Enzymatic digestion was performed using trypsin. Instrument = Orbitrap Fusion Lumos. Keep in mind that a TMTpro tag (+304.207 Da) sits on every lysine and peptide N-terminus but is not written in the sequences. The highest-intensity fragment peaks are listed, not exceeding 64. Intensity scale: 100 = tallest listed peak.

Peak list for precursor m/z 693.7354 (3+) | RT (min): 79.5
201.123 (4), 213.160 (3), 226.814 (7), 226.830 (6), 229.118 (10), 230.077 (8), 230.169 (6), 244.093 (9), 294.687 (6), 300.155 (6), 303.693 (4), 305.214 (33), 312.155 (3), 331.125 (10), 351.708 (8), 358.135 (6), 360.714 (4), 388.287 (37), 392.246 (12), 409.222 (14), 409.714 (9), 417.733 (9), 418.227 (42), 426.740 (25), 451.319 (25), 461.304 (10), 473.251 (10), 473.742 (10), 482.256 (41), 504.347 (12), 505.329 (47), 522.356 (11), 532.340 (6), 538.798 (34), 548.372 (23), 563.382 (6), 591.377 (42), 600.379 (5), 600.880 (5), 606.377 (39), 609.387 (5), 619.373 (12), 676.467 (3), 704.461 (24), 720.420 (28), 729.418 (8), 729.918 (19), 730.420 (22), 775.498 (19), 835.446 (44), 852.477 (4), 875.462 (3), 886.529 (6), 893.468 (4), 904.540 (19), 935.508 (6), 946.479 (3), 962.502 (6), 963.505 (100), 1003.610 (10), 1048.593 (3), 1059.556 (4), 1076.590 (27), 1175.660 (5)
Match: SLTNDQIVEALS(-18.01)AK
Match confidence: 0.90
Elemental formula: C79[13C]14H157N19[15N]4O29; Calculated mass: 2078.1869 Da; Matched intensity: 58%; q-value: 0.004; Source protein: Large ribosomal subunit protein bL12 (rplL, Q6MJ06); Protein positions: 2-15; Measured neutral mass: 2078.184 Da; Residues whose order the peaks leave open: none
Interpreted peaks: internal VE-28 (201.123), internal IV (213.160), internal VE (229.118), internal ND (230.077), internal DQ (244.093), internal VEA (300.155), intact tag (305.214), internal TND (331.125), internal NDQ (358.135), b1 (392.246), y1 (451.319), y2-18 (504.347), b2 (505.329), y2 (522.356), y3 (591.377), b3 (606.377), y4 (704.461), b4 (720.420), y5 (775.498), b5 (835.446), y6-18 (886.529), y6 (904.540), a6 (935.508), b6-17 (946.479), b6 (963.505), y7 (1003.610), a7 (1048.593), b7-17 (1059.556), b7 (1076.590), b8 (1175.660)